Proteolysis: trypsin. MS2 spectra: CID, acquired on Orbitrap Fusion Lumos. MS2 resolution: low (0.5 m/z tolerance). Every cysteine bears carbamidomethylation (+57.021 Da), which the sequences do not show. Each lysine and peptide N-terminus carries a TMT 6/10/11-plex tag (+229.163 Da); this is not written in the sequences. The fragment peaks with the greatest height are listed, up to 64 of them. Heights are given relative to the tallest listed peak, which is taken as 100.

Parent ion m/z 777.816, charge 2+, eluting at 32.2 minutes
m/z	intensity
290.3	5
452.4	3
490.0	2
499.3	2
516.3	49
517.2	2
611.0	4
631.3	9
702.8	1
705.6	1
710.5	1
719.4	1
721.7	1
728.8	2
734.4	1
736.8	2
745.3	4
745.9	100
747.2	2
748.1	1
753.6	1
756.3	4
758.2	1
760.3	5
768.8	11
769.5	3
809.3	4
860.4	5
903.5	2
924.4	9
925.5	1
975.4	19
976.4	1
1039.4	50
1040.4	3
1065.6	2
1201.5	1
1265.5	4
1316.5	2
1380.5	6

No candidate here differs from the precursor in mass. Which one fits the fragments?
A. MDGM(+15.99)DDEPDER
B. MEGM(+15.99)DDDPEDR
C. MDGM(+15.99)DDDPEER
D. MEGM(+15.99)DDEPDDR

B - MEGM(+15.99)DDDPEDR.

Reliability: probable
Close rivals: M(+15.99)EGMDDDPEDR | outside chance
Peaks accounted for, assuming the first:
b7 1039.4
y4 516.3
precursor-H2O^2 768.8
y5 631.3
b6 924.4
b10 1380.5
y2 290.3
b5 809.3
b9 1265.5
b7+i 1040.4
y4+i 517.2
b6+i 925.5